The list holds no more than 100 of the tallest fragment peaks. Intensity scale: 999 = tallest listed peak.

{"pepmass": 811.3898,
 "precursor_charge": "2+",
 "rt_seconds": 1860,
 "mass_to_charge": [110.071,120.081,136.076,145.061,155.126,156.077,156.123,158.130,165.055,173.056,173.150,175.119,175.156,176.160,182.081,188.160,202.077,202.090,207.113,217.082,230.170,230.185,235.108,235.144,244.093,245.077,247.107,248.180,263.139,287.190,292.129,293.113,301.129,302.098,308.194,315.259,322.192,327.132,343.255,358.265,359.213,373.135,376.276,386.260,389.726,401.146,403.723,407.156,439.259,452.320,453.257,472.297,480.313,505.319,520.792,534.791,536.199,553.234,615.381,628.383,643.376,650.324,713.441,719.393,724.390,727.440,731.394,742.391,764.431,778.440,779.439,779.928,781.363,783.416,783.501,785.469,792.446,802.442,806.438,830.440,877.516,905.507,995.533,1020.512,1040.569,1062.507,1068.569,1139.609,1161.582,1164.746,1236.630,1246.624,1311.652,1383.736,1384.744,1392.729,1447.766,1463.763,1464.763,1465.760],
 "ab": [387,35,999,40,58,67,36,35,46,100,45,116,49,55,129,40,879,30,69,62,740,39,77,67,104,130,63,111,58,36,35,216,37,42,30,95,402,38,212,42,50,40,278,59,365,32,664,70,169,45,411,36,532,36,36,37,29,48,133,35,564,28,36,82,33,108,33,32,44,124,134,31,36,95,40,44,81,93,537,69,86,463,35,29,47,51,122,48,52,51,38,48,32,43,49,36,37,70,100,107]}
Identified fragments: 110.071 = immonium H; 136.076 = immonium Y; 182.081 = y1; 230.170 = cleaved tag; 244.093 = internal AGD; 292.129 = internal YAG; 293.113 = y2-H2O; 302.098 = internal GDE; 315.259 = a1; 343.255 = b1; 373.135 = internal AGDE; 407.156 = internal YAGD; 452.320 = a2; 453.257 = b5++; 480.313 = b2; 534.791 = b6++; 536.199 = y5-H2O; 615.381 = a3; 643.376 = b3; 778.440 = a4; 806.438 = b4; 877.516 = a5; 905.507 = b5; 1040.569 = a6; 1068.569 = b6; 1139.609 = b7; 1311.652 = b9
ID: (+229.16)-LHYYVYAGDEY
Assignment confidence: 50%
Next best: (+229.16)-IHYYVYAGDEY (confidence 50%)
These differ only by I and L, which have the same mass.
Precursor neutral mass: 1620.765 Da

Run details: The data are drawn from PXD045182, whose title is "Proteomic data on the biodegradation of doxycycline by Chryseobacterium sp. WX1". Sample from Chryseobacterium sp. P567. The sample: strain: WX1; material: cells; time: 24 h; medium: doxycycline degradation medium. Proteins were subjected to digestion with trypsin. Instrument and fragmentation method: Orbitrap Exploris 480, HCD.